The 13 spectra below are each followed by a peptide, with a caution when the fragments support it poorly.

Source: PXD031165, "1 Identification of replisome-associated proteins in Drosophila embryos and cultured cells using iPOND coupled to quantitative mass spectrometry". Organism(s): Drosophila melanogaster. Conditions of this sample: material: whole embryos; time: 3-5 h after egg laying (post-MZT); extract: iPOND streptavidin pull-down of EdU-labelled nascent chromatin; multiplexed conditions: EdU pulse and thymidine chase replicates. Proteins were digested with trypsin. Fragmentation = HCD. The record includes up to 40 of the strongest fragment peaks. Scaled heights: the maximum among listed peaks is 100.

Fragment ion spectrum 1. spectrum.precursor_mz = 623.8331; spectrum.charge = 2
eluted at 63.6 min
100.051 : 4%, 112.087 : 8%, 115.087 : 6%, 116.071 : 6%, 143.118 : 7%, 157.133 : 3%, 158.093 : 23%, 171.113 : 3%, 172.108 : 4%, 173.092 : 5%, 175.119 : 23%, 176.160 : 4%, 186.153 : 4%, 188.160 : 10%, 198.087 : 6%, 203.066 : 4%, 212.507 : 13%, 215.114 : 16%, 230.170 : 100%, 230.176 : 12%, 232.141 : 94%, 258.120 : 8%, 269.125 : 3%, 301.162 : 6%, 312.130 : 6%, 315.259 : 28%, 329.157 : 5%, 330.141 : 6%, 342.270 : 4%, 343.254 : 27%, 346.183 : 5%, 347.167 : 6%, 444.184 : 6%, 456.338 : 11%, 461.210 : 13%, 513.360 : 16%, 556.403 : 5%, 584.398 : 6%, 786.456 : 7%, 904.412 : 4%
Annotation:
y1 +R	175.119
y2 +G	232.141
y3 +N(deam)	347.167
y4 +N	461.210
y9	904.412
b1 +(tmt)-I	343.254
b2 +L	456.338
b3 +G	513.360
b4 +A	584.398
b6 +SD	786.456
y1-NH3	158.093
y2-NH3	215.114
y3-H2O	329.157
y3-NH3	330.141
y4-NH3	444.184
a1	315.259
a4	556.403
int(LG-CO)	143.118
int(LG)	171.113
int(SD)	203.066
immonium R-NH3	112.087
whole tag	230.170
Candidates:
#1 (tmt)-ILGASDNN(deam)GR 0.99
Modified residues: a TMT 6/10/11-plex tag on the N-terminus and deamidation on N8
Calculated mass: 1245.6516 Da
Mass error: +0.0 ppm
Organism: Drosophila melanogaster
Measured neutral mass: 1245.652 Da

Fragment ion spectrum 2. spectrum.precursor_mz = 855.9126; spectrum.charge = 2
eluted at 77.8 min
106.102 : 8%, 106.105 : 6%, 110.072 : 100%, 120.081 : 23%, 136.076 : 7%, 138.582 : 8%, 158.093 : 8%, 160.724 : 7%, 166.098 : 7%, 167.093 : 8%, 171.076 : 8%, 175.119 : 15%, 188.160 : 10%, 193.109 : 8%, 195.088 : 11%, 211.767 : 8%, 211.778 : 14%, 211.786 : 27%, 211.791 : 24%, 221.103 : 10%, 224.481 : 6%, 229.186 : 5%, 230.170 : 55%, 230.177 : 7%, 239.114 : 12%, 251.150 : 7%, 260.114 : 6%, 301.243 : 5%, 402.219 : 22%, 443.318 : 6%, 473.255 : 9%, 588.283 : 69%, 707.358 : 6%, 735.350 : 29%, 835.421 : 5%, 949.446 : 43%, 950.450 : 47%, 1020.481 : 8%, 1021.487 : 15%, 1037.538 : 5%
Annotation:
b2 +(tmt)-GD	402.219
b3 +A	473.255
b4 +D	588.283
b5 +F	735.350
b7 +VD	949.446
b8 +A	1020.481
a5	707.358
int(HT-H2O)	221.103
int(HT)	239.114
int(IH)	251.150
immonium H	110.072
immonium F	120.081
immonium Y	136.076
whole tag	230.170
b7 M+1	950.450
Candidates:
#1 (tmt)-GDADFVDAIHTSAY 0.55
Measured neutral mass: 1709.811 Da

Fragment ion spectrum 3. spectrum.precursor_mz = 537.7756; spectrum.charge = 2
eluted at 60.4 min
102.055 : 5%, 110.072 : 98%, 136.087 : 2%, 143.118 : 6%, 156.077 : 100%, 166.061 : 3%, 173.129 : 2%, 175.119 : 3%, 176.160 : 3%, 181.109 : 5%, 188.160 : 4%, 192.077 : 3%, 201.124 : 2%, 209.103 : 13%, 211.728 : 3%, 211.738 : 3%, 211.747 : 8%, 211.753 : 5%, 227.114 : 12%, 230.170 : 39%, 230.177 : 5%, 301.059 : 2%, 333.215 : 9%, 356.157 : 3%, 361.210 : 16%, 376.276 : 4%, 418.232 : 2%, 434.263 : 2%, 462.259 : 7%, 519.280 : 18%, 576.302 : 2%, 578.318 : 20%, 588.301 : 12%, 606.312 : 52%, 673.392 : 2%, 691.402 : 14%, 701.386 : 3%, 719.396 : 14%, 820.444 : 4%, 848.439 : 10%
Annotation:
y1 +H	156.077
y2 +A	227.114
y3 +E	356.157
b1 +(tmt)-M	361.210
b2 +T	462.259
b3 +G	519.280
b4 +S	606.312
b5 +L	719.396
b6 +E	848.439
y2-H2O	209.103
b4-H2O	588.301
b5-H2O	701.386
a1	333.215
a2	434.263
a4	578.318
a5	691.402
a6	820.444
int(SL-CO)	173.129
int(SL)	201.124
immonium E	102.055
immonium H	110.072
whole tag	230.170
Candidates:
#1 (tmt)-MTGSLEAH 0.99
Modified residues: a TMT 6/10/11-plex tag on the N-terminus
Calculated mass: 1073.5378 Da
Mass error: -1.1 ppm
Organism: Drosophila melanogaster
Measured neutral mass: 1073.537 Da
Peptide ends: one end was not made by the enzyme

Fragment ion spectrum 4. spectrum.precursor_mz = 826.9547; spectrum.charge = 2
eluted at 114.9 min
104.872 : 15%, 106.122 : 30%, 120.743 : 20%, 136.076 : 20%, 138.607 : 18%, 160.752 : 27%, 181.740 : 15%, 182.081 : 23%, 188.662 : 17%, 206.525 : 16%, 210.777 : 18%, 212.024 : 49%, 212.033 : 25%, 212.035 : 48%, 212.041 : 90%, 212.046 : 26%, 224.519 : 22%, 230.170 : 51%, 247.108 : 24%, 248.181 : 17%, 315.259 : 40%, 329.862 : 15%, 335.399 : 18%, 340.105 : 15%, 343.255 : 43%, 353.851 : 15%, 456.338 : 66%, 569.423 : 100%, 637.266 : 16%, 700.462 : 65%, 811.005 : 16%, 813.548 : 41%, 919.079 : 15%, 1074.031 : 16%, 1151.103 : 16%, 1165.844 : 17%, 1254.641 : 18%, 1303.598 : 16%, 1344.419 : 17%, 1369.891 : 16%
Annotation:
y1 +Y	182.081
b1 +(tmt)-I	343.255
b2 +L	456.338
b3 +L	569.423
b4 +M	700.462
b5 +L	813.548
a1	315.259
immonium Y	136.076
whole tag	230.170
Candidates:
#1 (tmt)-ILLMLLAESEEY 0.98
Modified residues: a TMT 6/10/11-plex tag on the N-terminus
Calculated mass: 1651.8946 Da
Mass error: +0.2 ppm
Measured neutral mass: 1651.895 Da
Peptide ends: one end was not made by the enzyme

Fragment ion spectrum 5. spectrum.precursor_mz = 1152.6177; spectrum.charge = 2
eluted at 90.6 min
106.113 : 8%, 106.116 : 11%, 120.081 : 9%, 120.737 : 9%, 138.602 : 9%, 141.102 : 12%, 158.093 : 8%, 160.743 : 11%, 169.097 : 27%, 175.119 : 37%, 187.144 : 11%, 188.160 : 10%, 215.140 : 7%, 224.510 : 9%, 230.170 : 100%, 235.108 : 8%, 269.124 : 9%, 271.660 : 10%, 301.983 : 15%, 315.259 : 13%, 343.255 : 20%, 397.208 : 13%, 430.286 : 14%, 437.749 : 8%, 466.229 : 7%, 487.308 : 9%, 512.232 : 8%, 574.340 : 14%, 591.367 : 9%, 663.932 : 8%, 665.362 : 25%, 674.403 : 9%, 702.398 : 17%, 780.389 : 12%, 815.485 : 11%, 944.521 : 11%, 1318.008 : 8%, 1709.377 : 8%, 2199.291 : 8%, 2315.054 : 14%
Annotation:
y1 +R	175.119
y5	665.362
y6 +D	780.389
b1 +(tmt)-L	343.255
b2 +S	430.286
b3 +G	487.308
b4 +S	574.340
b5 +Q	702.398
b6 +L	815.485
b7 +E	944.521
y1-NH3	158.093
a1	315.259
a5	674.403
int(PALD)	397.208
int(PALDD)	512.232
immonium F	120.081
whole tag	230.170
Candidates:
#1 (tmt)-LSGSQLEAIPALDDFTIER 0.99
Modified residues: a TMT 6/10/11-plex tag on the N-terminus
Calculated mass: 2303.2212 Da
Mass error: -0.1 ppm
Organism: Drosophila melanogaster
Measured neutral mass: 2303.221 Da
Peptide ends: one end was not made by the enzyme

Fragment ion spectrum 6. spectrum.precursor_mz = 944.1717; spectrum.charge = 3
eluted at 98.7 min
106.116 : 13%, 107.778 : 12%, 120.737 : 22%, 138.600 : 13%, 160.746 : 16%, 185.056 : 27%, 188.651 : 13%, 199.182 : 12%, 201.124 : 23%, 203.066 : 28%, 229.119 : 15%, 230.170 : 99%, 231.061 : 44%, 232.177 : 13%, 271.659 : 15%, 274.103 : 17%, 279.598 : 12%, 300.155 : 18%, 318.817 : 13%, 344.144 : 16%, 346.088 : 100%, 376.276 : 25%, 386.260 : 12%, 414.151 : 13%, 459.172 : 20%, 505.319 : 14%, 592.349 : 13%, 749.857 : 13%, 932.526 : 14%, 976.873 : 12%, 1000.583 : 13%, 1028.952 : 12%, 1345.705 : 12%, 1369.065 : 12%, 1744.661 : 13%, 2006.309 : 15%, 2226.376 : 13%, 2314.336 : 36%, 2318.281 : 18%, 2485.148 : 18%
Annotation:
y1 +K(tmt)	376.276
y2 +E	505.319
y3 +S	592.349
y7	932.526
b2 +DD	231.061
b3 +D	346.088
b4 +I	459.172
a2	203.066
int(LAD)	300.155
int(DDI)	344.144
whole tag	230.170
Candidates:
#1 DDDILADILGEIK(tmt)EEPAATSEK(tmt) 0.90
Modified residues: a TMT 6/10/11-plex tag on K13 and a TMT 6/10/11-plex tag on K22
Calculated mass: 2829.4901 Da
Mass error: +1.1 ppm
Organism: Drosophila melanogaster
Measured neutral mass: 2829.493 Da

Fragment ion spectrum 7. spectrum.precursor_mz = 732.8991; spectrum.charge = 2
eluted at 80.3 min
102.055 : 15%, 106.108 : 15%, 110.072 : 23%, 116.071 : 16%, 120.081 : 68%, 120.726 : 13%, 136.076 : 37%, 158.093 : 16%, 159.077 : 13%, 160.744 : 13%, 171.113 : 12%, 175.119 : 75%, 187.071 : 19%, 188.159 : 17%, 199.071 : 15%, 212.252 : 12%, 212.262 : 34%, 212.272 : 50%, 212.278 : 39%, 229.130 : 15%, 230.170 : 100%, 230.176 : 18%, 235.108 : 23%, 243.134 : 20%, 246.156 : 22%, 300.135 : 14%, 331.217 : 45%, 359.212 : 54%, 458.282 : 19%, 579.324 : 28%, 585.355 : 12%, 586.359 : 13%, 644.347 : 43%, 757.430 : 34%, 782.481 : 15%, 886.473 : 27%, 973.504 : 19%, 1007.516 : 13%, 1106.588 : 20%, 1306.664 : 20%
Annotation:
y1 +R	175.119
y2 +A	246.156
y5 +SFV	579.324
y9	1007.516
y10 +V	1106.588
b1 +(tmt)-E	359.212
b2 +V	458.282
b4 +GE	644.347
b5 +L	757.430
b6 +Q(deam)	886.473
b7 +S	973.504
y1-NH3	158.093
y2-NH3	229.130
a1	331.217
int(GE-CO)	159.077
int(VA)	171.113
int(GE)	187.071
int(SF)	235.108
int(EL)	243.134
immonium E	102.055
immonium F	120.081
whole tag	230.170
Candidates:
#1 (tmt)-EVGELQ(deam)SFVAR 0.99
Modified residues: a TMT 6/10/11-plex tag on the N-terminus and deamidation on Q6
Calculated mass: 1463.7823 Da
Mass error: +0.9 ppm
Organism: Drosophila melanogaster
Measured neutral mass: 1463.784 Da

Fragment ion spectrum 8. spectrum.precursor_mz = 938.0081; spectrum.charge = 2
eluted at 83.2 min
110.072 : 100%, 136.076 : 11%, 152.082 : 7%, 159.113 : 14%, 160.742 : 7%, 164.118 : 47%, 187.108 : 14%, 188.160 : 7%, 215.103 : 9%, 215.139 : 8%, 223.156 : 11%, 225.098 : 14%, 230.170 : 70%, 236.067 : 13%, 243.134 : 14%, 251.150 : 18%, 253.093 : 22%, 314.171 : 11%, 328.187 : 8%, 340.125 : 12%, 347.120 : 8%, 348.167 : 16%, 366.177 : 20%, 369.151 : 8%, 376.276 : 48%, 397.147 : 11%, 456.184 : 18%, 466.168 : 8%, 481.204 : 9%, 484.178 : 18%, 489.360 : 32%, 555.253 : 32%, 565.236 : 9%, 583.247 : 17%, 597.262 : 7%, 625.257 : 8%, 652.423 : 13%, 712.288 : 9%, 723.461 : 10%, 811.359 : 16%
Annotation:
y1 +K(tmt)	376.276
y2 +L	489.360
y3 +Y	652.423
y4 +A	723.461
b2 +VS	187.108
b6	583.247
b8 +LD	811.359
b6-H2O	565.236
a2	159.113
a6	555.253
int(LEA)	314.171
int(LDV)	328.187
int(SDH)	340.125
int(SGSD)	347.120
int(DHL)	366.177
int(GSDH)	397.147
int(DHLD)	481.204
immonium H	110.072
immonium Y	136.076
whole tag	230.170
Candidates:
#1 VSGSDHLDVLEAYLK(tmt) 0.99
Modified residues: a TMT 6/10/11-plex tag on K15
Calculated mass: 1873.9988 Da
Mass error: +1.5 ppm
Organism: Drosophila melanogaster
Measured neutral mass: 1874.002 Da

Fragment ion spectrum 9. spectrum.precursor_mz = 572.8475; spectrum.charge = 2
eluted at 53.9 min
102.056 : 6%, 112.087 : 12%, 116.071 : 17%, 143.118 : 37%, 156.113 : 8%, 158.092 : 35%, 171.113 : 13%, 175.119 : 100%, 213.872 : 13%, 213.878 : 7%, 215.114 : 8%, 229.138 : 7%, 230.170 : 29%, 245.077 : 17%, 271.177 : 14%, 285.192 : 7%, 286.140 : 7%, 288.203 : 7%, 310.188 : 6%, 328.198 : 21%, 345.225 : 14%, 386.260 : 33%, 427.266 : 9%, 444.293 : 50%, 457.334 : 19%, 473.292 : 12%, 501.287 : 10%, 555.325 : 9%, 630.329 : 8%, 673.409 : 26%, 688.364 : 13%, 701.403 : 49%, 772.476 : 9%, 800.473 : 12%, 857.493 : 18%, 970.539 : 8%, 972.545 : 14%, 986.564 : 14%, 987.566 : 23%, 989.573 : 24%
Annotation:
y1 +R	175.119
y2 +I	288.203
y3 +G	345.225
y4 +V	444.293
y6 +DE	688.364
b2 +VK(tmt)	457.334
b4 +DE	701.403
b5 +V	800.473
b6 +G	857.493
y1-NH3	158.092
y2-NH3	271.177
y3-NH3	328.198
y4-NH3	427.266
a4	673.409
a5	772.476
int(GI-CO)	143.118
int(GI)	171.113
int(DE)	245.077
int(EVG)	286.140
int(K(tmt)D)	473.292
immonium E	102.056
immonium R-NH3	112.087
whole tag	230.170
Candidates:
#1 VK(tmt)DEVGIR 0.98
Modified residues: a TMT 6/10/11-plex tag on K2
Calculated mass: 1143.6815 Da
Mass error: -0.9 ppm
Organism: Drosophila melanogaster
Measured neutral mass: 1143.680 Da

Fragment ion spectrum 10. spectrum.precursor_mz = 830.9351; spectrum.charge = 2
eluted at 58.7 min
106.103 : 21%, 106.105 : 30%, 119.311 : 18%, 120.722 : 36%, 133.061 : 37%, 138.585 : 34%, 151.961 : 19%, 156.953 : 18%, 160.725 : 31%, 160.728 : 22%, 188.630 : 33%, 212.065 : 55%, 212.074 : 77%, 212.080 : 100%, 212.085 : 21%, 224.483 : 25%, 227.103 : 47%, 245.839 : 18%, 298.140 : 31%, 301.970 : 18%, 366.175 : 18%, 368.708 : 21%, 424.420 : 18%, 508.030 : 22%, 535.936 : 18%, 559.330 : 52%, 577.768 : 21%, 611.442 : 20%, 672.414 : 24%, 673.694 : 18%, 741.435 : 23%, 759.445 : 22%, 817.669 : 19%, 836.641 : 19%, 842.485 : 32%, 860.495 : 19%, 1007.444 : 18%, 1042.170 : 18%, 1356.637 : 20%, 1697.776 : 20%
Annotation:
y1 +N	133.061
b3 +(tmt)-TVE	559.330
b4 +L	672.414
b5 +S	759.445
b6 +T	860.495
b5-H2O	741.435
b6-H2O	842.485
Candidates:
#1 (tmt)-TVELSTPEAAAASAN 0.85
Modified residues: a TMT 6/10/11-plex tag on the N-terminus
Calculated mass: 1659.8518 Da
Mass error: +2.3 ppm
Measured neutral mass: 1659.856 Da
Peptide ends: one end was not made by the enzyme

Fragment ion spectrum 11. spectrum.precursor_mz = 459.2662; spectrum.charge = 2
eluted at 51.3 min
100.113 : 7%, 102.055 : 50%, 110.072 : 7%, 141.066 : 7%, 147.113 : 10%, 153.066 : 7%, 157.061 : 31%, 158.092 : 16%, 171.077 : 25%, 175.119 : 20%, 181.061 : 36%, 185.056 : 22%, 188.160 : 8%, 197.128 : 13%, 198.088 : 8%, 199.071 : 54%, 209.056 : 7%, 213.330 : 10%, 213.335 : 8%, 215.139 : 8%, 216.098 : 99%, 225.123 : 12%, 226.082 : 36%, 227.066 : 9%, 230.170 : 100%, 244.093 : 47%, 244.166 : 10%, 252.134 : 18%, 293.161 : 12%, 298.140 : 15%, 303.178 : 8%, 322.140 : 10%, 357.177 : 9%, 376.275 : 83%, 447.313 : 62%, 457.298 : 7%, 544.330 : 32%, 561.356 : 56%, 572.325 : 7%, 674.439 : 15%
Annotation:
y1 +K(tmt)	376.275
y3 +AN	561.356
y4 +L	674.439
b3 +AGD	244.093
b4 +L	357.177
y3-NH3	544.330
b3-H2O	226.082
a3	216.098
whole tag	230.170
Candidates:
#1 AGDLANK(tmt) 0.75
Measured neutral mass: 916.518 Da

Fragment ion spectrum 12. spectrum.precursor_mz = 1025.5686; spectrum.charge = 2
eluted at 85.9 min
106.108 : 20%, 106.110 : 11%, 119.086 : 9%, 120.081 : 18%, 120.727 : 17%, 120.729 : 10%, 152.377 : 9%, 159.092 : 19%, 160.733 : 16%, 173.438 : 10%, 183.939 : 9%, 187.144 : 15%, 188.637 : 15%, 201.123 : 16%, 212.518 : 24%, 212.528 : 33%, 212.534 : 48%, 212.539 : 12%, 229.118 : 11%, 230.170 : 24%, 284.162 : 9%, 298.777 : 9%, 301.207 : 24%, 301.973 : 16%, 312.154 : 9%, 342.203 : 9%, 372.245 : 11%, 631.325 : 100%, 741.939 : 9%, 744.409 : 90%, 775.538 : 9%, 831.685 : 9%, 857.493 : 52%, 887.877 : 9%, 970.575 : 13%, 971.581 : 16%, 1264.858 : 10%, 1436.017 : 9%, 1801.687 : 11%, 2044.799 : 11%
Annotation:
b1 +(tmt)-A	301.207
b2 +A	372.245
b5 +SGD	631.325
b6 +L	744.409
b7 +I	857.493
b8 +I	970.575
int(DLI)	342.203
immonium F	120.081
whole tag	230.170
b8 M+1	971.581
Candidates:
#1 (tmt)-AASGDLIIIDLGSTLTNF 0.80
Measured neutral mass: 2049.123 Da

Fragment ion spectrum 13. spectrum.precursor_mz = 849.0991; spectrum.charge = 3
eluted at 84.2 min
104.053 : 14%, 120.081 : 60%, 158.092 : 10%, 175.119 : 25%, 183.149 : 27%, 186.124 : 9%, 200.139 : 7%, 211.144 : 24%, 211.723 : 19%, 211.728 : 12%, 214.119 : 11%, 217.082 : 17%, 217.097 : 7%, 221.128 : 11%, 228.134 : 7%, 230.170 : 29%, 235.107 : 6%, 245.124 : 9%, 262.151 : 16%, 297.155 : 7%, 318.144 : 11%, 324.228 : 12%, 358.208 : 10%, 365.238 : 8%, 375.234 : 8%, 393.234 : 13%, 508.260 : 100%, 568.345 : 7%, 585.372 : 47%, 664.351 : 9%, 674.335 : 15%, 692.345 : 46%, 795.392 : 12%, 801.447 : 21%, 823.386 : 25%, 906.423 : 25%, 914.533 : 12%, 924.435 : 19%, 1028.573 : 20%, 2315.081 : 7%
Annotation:
y1 +R	175.119
y2 +S	262.151
y3 +L	375.234
y5 +PI	585.372
y7 +SE	801.447
y8 +L	914.533
y9 +N	1028.573
b1 +(tmt)-Y	393.234
b2 +D	508.260
b4 +PS	692.345
y1-NH3	158.092
y2-NH3	245.124
y3-NH3	358.208
y5-NH3	568.345
b4-H2O	674.335
a1	365.238
a4	664.351
int(PI-CO)	183.149
int(NV-CO)	186.124
int(NL-CO)	200.139
int(PI)	211.144
int(NV)	214.119
int(SE)	217.082
int(FS-H2O)	217.097
int(NL)	228.134
int(FS)	235.107
int(PIL)	324.228
immonium M	104.053
immonium F	120.081
whole tag	230.170
Candidates:
#1 (tmt)-YDPSM(ox)TFSENVNLSEPILSR at M+1 0.85
Modified residues: a TMT 6/10/11-plex tag on the N-terminus and oxidation on M5
Calculated mass: 2543.2417 Da
Organism: Drosophila melanogaster
Measured neutral mass: 2544.275 Da (M+1 peak)